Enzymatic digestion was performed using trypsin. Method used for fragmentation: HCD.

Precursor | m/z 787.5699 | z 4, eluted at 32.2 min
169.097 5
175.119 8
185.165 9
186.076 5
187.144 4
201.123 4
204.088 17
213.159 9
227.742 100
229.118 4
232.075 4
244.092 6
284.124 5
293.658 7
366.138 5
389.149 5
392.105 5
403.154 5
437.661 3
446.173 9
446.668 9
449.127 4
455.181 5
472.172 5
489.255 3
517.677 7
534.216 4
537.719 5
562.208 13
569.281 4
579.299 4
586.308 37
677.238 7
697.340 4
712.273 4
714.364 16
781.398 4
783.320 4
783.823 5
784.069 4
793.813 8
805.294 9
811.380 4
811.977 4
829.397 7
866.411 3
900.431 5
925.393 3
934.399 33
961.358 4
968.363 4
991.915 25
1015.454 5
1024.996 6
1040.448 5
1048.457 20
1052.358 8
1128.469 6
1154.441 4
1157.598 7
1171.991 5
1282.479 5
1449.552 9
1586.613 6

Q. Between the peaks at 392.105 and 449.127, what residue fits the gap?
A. Difference 57.022, in line with glycine (G) (residue mass 57.021).

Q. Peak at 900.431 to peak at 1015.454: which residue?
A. A residue mass of 115.027, that of aspartate (D), matches the observed gap of 115.023.

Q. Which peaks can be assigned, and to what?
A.
169.097  PA internal
175.119  y1
201.123  LD-CO internal
229.118  LD internal
232.075  b2
244.092  DQ internal
284.124  DPA internal
293.658  y4 2+
389.149  C[Carbamidomethyl]ID internal
392.105  b3
446.173  C[Carbamidomethyl]GLD internal
449.127  b4
489.255  y3
534.216  a5
562.208  b5
569.281  y4-NH3
586.308  y4
677.238  b6
697.340  y5-NH3
714.364  y5
783.320  parent-NH3 4+
793.813  y12 2+
805.294  b7
811.380  y6-H2O
829.397  y6
900.431  y7
925.393  y15-H2O 2+
934.399  y15 2+
991.915  y16 2+
1015.454  y8
1048.457  y17 2+
1052.358  b9
1128.469  y18 2+
1171.991  y19 2+
1449.552  y11
1586.613  y12

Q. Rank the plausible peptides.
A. C[Carbamidomethyl]AC[Carbamidomethyl]GLDQSC[Carbamidomethyl]IDPALHC[Carbamidomethyl]NC[Carbamidomethyl]DADQPQWR
Reliability: 99%
Other possibilities: none

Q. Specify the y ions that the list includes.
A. y1, y3, y4, y5, y6, y7, y8, y11, y12, y15, y16, y17, y18 and y19.

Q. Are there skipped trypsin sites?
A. The peptide contains none.

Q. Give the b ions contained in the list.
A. b2, b3, b4, b5, b6, b7 and b9.